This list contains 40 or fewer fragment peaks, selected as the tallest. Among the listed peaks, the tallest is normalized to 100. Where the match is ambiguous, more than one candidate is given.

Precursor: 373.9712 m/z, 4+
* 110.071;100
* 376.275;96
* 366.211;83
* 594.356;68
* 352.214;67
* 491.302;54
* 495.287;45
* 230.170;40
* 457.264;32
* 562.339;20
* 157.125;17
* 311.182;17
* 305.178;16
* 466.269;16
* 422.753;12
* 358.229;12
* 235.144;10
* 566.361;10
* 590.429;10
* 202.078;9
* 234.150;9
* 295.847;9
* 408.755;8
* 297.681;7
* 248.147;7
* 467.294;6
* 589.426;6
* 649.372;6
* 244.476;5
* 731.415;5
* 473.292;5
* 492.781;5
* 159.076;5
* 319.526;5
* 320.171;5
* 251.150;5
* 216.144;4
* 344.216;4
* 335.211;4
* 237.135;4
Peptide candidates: {"(+229.16)-QHVHLSADK(+229.16)": 0.99}
Chemical formula: C60[13C]8H111N17[15N]2O18
Precursor mass error: -0.4 ppm
Matched intensity: 78%
Bonds covered: 8 of 8
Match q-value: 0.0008
Protein: Probable RNA 2'-phosphotransferase (kptA, A0AAD0YTY8)
Protein positions: 122-130
Precursor neutral mass: 1491.856 Da
Order taken from the database: none
Ion assignments: imm H (110.071) | SA internal (159.076) | intact tag (230.170) | HV internal (237.135) | b4^3+ (244.476) | b2^2+ (248.147) | HL internal (251.150) | b3^2+ (297.681) | b6^3+ (311.182) | b1 (358.229) | b4^2+ (366.211) | y1 (376.275) | b5^2+ (422.753) | b6-18^2+ (457.264) | b6^2+ (466.269) | a2 (467.294) | y2-18 (473.292) | y2 (491.302) | b7-18^2+ (492.781) | b2 (495.287) | y3 (562.339) | a3 (566.361) | b3 (594.356) | y4 (649.372) | b4 (731.415)

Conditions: The biological material was derived from Chryseobacterium sp. P567. Sample conditions: strain: WX1; material: cells; time: 24 h; medium: doxycycline degradation medium. The peptides result from digestion with trypsin. Precursors were fragmented using HCD; instrument: Orbitrap Exploris 480.